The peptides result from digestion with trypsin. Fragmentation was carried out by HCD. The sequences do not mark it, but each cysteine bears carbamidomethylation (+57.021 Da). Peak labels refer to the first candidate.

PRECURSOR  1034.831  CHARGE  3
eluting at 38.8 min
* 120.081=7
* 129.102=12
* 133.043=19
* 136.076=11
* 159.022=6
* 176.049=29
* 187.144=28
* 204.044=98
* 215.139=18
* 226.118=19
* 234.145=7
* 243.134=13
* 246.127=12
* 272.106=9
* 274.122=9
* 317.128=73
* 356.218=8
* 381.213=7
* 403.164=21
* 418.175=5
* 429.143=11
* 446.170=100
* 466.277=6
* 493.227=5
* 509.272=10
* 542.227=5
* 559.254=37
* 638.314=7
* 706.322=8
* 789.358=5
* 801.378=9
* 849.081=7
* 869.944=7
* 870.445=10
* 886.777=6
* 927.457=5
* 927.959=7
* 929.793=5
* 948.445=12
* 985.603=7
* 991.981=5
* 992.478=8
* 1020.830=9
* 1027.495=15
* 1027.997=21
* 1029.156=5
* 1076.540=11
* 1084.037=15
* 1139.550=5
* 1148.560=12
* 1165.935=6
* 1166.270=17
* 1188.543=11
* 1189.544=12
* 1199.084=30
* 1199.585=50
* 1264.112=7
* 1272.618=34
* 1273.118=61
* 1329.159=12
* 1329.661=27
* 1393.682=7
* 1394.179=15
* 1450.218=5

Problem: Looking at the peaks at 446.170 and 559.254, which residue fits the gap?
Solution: With a residue mass of 113.084, leucine or isoleucine (L/I) matches the gap of 113.084.

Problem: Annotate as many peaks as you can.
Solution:
120.081,imm F
129.102,y1-H2O
133.043,imm C(cam)
136.076,imm Y
176.049,a1
204.044,b1
215.139,int LE-CO
234.145,y2
243.134,int LE
317.128,b2
356.218,int LEL
381.213,y3
418.175,a3
446.170,b3
509.272,y4
559.254,b4
638.314,y5
706.322,b5
789.358,b6-H2O
801.378,y6
869.944,y13²⁺
870.445,y13²⁺ iso1
927.457,y14²⁺
927.959,y14²⁺ iso1
948.445,y7
991.981,y15²⁺
992.478,y15²⁺ iso1
1027.495,y16²⁺
1027.997,y16²⁺ iso1
1029.156,prec-NH3³⁺
1076.540,y8
1084.037,y17²⁺
1139.550,y18-H2O²⁺
1148.560,y18²⁺
1199.084,y19²⁺
1199.585,y19²⁺ iso1
1264.112,y20-NH3²⁺
1272.618,y20²⁺
1273.118,y20²⁺ iso1
1329.159,y21²⁺
1329.661,y21²⁺ iso1
1393.682,y22²⁺
1394.179,y22²⁺ iso1
1450.218,y23²⁺

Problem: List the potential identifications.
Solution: [+43.0058]-CLELFTELAEDKENYKKFYEQFSK - confident, 99%

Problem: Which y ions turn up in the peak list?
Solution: y2, y3, y4, y5, y6, y7, y8, y13, y14, y15, y16, y17, y18, y19, y20, y21, y22 and y23.

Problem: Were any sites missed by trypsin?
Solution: 3, namely after K12, K16 and K17.

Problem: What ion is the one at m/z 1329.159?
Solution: m/z: 1329.159 | Ion: y21²⁺ | Description: the last 21 residues (LFTELAEDKENYKKFYEQFSK), charge 2+